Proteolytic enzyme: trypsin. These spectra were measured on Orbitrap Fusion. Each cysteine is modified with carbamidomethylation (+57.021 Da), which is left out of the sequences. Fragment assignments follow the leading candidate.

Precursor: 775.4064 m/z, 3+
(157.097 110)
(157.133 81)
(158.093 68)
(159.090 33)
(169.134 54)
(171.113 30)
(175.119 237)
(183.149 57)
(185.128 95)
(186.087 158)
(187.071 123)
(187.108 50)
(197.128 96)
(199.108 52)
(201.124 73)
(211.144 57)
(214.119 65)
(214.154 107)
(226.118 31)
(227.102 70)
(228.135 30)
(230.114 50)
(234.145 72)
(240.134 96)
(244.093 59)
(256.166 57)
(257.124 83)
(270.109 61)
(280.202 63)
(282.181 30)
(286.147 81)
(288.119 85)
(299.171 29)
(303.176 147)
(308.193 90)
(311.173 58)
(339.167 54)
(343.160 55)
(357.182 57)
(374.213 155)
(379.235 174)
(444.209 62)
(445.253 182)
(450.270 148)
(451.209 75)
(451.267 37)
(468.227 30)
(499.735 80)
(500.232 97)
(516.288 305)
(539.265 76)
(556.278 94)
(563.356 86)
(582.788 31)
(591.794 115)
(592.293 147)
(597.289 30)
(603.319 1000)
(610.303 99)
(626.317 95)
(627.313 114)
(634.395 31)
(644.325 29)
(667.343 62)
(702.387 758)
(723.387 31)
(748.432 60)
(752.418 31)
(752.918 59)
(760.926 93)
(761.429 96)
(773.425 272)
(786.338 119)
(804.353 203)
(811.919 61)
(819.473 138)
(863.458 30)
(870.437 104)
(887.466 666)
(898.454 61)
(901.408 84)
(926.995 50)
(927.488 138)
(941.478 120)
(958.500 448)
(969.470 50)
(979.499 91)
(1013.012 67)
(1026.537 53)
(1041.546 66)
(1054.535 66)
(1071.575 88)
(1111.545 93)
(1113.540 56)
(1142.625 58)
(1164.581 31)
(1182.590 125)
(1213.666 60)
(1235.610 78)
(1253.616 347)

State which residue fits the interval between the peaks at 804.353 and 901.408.
The difference is 97.055, which corresponds to proline (P), residue mass 97.053.

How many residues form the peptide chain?
Its length is 25 residues.

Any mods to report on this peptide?
No, there is none to report.

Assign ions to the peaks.
b2 (157.097); int LA-CO (157.133); y1-NH3 (158.093); int AV (171.113); y1 (175.119); int PL-CO (183.149); int LA (185.128); int AN (186.087); int GE (187.071); int VS (187.108); int SI (201.124); int PL (211.144); b3 (214.119); int SAA (230.114); int LAA (256.166); int ANA (257.124); int GET-H2O (270.109); int PLA (282.181); y3-NH3 (286.147); int GET (288.119); int IAN (299.171); y3 (303.176); int PPL (308.193); b4 (343.160); y4 (374.213); int PPLA (379.235); b5 (444.209); y5 (445.253); int PPLAA (450.270); int ICPP (468.227); y6 (516.288); int PPLAAI (563.356); y7 (603.319); b7-H2O (626.317); b7 (644.325); y8 (702.387); y17-NH3^2+ (752.418); y17^2+ (760.926); y17^2+ 13C (761.429); y9 (773.425); b8-H2O (786.338); b8 (804.353); y10-NH3 (870.437); y10 (887.466); b9 (901.408); y11-NH3 (941.478); y11 (958.500); b11 (1111.545); y13 (1142.625); b12-H2O (1164.581); b12 (1182.590); y14 (1213.666); b13-H2O (1235.610); b13 (1253.616)

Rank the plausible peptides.
1. GVGETSICPPLAAIANAVSAAAGAR, 99%

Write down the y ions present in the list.
y1, y3, y4, y5, y6, y7, y8, y9, y10, y11, y13, y14 and y17.

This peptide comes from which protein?
Xanthine dehydrogenase family protein, large subunit (SPOA0414, Q5LKG7, Ruegeria pomeroyi), residues 710 to 734.

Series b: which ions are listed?
b2, b3, b4, b5, b7, b8, b9, b11, b12 and b13.